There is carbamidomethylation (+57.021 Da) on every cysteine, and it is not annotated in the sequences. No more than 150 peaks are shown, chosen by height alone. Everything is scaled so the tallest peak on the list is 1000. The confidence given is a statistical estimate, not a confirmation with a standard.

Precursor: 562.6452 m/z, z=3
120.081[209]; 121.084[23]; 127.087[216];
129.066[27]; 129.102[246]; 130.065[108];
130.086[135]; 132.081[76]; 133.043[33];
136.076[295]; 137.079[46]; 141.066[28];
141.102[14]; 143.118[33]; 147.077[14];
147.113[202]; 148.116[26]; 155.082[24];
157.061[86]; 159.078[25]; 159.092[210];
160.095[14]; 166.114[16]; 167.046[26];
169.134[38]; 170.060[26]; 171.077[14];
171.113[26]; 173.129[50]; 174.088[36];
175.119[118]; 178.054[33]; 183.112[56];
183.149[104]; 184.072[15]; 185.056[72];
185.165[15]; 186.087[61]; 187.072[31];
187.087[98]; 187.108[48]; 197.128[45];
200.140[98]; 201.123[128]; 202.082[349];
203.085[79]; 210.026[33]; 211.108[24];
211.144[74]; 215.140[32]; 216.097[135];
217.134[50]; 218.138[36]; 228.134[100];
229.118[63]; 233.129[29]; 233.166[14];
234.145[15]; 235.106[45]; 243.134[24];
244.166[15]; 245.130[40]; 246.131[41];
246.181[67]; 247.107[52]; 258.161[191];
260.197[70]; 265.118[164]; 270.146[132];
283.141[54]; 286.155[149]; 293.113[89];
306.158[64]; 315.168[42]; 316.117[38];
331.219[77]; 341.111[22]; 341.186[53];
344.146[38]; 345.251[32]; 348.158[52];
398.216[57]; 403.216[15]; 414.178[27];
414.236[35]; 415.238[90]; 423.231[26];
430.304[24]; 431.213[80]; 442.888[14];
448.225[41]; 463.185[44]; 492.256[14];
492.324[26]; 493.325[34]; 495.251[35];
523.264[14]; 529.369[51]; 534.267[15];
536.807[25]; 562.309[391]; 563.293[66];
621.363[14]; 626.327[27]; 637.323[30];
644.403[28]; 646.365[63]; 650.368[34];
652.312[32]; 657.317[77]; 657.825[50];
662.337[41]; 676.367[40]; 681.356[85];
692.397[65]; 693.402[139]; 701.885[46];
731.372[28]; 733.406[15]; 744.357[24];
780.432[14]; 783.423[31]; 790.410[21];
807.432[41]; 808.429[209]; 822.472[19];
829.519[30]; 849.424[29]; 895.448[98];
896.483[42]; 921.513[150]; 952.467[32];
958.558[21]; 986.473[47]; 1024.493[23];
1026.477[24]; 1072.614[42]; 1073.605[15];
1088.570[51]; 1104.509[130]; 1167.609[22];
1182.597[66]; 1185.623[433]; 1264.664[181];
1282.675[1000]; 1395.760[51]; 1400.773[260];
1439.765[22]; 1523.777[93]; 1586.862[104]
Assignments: 147.113 [y1+ +K] | 260.197 [y2+ +I] | 430.304 [y4+ +GL] | 529.369 [y5+ +V] | 644.403 [y6+ +D] | 829.519 [y8+ +GK] | 958.558 [y9+ +E] | 1072.614 [y10+ +N] | 536.807 [y10++] | 650.368 [y12++ +NI] | 1400.773 [y13+ +T] | 1586.862 [y14+ +W] | 286.155 [b2+ +VW] | 657.317 [b12++] | 129.102 [y1-H2O+] | 130.086 [y1-NH3+] | 1282.675 [y12-NH3+] | 258.161 [a2+] | 315.168 [int. EGK] | 159.092 [imm. W] | 148.116 [y1+ 13C] | 160.095 [imm. W 13C] | 657.825 [b12++ 13C]
Sequence: VWTNINEGKDVGLIK
Conf.: 99%
PTMs: none | Chemical formula: C76H124N20O23 | Backbone bonds with an ion: 12 of 14 | Source protein: CTHRC1 C-terminal domain-containing protein (NEMVEDRAFT_v1g197953, A7RJB4) | Taxon: Nematostella vectensis | Observed mass: 1684.914 Da | Peptide ends: one end was not made by the enzyme

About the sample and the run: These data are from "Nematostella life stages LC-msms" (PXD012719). Species sampled: Nematostella vectensis. Peptides were produced with trypsin as the protease. MS/MS acquired on Q Exactive. Multiply charged fragments may be listed at their singly charged m/z, since the data were charge-deconvoluted.